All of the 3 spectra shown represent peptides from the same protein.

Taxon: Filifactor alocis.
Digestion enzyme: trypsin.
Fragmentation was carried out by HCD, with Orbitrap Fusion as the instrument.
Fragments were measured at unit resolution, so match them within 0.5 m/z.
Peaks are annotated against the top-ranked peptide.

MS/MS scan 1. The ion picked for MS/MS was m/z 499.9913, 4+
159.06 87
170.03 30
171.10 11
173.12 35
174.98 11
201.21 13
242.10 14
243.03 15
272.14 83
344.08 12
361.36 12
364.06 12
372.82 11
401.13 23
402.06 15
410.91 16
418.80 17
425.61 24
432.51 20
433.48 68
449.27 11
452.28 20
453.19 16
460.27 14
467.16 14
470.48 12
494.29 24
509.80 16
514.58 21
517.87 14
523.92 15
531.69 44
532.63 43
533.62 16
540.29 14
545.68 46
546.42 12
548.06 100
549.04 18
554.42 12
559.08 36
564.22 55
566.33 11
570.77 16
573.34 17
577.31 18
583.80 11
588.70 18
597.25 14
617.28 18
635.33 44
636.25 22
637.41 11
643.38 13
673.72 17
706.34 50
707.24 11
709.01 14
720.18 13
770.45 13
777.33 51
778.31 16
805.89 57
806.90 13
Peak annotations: 174.98 (y1) | 272.14 (y2) | 401.13 (y3) | 201.21 (y3^2) | 564.22 (y4) | 635.33 (y5) | 706.34 (y6) | 777.33 (y7) | 770.45 (y13^2) | 805.89 (y14^2) | 554.42 (b9^2) | 617.28 (y5-18) | 159.06 (imm(W)) | 636.25 (y5 iso1) | 707.24 (y6 iso1) | 778.31 (y7 iso1)
Sequence: WTVATNHC(+57.02)HLAAAYEPR, secure, 99%

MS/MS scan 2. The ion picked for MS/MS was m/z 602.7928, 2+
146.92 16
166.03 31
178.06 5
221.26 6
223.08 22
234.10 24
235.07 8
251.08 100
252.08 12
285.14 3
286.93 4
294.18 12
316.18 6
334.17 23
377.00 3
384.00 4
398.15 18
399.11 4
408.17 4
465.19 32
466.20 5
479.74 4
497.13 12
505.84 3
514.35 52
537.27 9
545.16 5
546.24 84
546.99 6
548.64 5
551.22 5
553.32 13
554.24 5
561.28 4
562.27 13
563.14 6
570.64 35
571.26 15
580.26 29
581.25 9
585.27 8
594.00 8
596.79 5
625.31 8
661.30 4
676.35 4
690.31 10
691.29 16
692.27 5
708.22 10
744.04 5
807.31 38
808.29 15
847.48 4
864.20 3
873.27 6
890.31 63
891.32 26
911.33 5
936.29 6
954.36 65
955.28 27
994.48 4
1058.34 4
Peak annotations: 146.92 (y1) | 294.18 (y2) | 408.17 (y3) | 465.19 (y4) | 580.26 (y5) | 708.22 (y6) | 807.31 (y7) | 954.36 (y8) | 546.24 (y9^2) | 251.08 (b2) | 398.15 (b3) | 497.13 (b4) | 625.31 (b5) | 911.33 (b8) | 1058.34 (b9) | 562.27 (y5-18) | 690.31 (y6-18) | 691.29 (y6-17) | 936.29 (y8-18) | 537.27 (y9-18^2) | 234.10 (b2-17) | 223.08 (a2) | 594.00 (prec-18^2) | 399.11 (b3 iso1) | 466.20 (y4 iso1) | 581.25 (y5 iso1) | 692.27 (y6-17 iso1) | 808.29 (y7 iso1) | 955.28 (y8 iso1)
Sequence: LHM(+15.99)VQDGNFK, secure, 99%

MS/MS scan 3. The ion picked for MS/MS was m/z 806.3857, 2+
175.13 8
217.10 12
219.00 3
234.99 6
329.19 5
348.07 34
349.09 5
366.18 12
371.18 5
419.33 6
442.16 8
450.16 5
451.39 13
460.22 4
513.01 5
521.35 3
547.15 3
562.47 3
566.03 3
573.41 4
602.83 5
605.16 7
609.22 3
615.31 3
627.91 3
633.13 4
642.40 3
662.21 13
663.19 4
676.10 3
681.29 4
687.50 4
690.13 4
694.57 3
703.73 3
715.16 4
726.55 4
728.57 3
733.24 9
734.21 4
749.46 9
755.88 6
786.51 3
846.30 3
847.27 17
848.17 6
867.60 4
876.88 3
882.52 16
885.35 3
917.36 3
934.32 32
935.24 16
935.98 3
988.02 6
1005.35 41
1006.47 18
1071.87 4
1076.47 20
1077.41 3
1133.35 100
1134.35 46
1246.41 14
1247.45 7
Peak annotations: 175.13 (y1) | 605.16 (y5) | 662.21 (y6) | 733.24 (y7) | 847.27 (y8) | 934.32 (y9) | 1005.35 (y10) | 1076.47 (y11) | 1133.35 (y12) | 1246.41 (y13) | 234.99 (b2) | 366.18 (b3) | 715.16 (y7-18) | 917.36 (y9-17) | 217.10 (b2-18) | 348.07 (b3-18) | 663.19 (y6 iso1) | 734.21 (y7 iso1) | 848.17 (y8 iso1) | 935.24 (y9 iso1) | 1006.47 (y10 iso1) | 1077.41 (y11 iso1) | 1134.35 (y12 iso1) | 1247.45 (y13 iso1)
Sequence: FSMIGAASNAGGEMLR, secure, 99%

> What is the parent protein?
N-acetyl-gamma-glutamyl-phosphate reductase (argC, D6GTX7).

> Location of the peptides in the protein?
FSMIGAASNAGGEMLR (4-19), LHMVQDGNFK (196-205), WTVATNHCHLAAAYEPR (289-305).

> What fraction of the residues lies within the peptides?
Of the 349 residues in the protein, the peptides cover 43, or 12%.